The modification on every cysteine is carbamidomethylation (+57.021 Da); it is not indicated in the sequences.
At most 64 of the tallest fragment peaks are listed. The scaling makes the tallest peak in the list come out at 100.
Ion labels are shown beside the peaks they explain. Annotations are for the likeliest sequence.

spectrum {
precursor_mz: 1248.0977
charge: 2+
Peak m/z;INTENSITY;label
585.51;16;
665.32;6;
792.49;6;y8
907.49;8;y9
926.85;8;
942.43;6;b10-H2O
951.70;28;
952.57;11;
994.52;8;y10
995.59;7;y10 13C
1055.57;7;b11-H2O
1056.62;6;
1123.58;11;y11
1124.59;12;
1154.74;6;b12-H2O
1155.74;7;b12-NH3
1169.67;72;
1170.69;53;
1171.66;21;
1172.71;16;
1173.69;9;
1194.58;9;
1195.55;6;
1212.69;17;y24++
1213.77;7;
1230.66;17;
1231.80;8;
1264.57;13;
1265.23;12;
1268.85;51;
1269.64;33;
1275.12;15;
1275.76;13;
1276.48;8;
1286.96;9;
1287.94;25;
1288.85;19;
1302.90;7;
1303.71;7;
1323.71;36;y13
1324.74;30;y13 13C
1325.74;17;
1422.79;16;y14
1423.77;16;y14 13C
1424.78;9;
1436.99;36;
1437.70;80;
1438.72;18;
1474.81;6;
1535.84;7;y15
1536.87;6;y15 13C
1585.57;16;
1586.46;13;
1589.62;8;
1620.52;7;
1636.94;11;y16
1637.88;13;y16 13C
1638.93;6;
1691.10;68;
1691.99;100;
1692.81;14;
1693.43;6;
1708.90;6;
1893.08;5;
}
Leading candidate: AVADTGCLATLVSLESDGASSDDLK [fairly high]
PTMs: only the fixed ones | Molecular formula: C102H171N27O43S | Mass error: +2.6 ppm | Explained intensity: 19% | Bonds covered: 9 of 24 | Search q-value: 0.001 | Measured neutral mass: 2494.181 Da | Order taken from the database: V2-A9, S13-L14, G18-K25

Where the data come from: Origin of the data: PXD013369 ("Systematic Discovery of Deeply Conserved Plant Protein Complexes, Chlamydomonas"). The biological material was derived from Chlamydomonas reinhardtii. Recorded for this sample: run type: fraction series; strain: UTEX 2337 (cell wall-less); material: whole cells; extract: nuclear extract (CelLytic PN kit); method: size exclusion fractionation (BioSep-SEC-s4000), Orbitrap Fusion; fraction: 27. The protease used was trypsin. The fragment scans are low resolution (about ±0.5 m/z).